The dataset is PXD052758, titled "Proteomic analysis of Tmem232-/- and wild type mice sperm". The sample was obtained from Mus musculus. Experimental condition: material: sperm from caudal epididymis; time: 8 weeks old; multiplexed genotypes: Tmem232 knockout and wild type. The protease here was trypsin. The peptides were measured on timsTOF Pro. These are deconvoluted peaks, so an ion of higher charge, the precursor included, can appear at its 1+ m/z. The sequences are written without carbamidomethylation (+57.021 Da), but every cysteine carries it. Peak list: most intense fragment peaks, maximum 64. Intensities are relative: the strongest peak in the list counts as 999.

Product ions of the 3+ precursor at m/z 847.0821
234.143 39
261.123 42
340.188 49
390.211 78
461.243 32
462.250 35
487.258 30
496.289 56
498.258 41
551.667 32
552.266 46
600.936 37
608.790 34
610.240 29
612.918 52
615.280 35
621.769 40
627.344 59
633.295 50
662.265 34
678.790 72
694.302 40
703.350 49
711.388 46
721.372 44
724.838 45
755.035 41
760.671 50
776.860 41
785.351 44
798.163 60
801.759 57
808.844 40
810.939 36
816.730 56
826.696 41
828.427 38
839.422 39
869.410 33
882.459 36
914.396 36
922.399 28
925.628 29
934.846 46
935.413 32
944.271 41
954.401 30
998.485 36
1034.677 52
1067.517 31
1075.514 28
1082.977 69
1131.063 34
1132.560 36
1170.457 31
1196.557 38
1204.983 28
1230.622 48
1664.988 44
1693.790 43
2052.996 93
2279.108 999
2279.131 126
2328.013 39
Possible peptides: {"M[+15.9949]LPELFQCHGSADNLVLHAWGK": "90%"}
Mods: oxidation on M1
Molecular formula: C113H171N31O32S2
Precursor mass error: +3.8 ppm
Explained intensity: 39%
Organism: Mus musculus
Residues whose order the peaks leave open: M1-L2, P3-E4, L5-G10, S11-A12, D13-N14, L15-V16, L17-H18, W20-K22
Annotated peaks:
- b2, 261.123
- y3, 390.211
- y4, 461.243
- b10++, 615.280
- b12++, 694.302
- y6, 711.388
- b14++, 808.844
- b19++, 1075.514
- y20-H2O++, 1131.063
- y18, 2052.996
- y20, 2279.108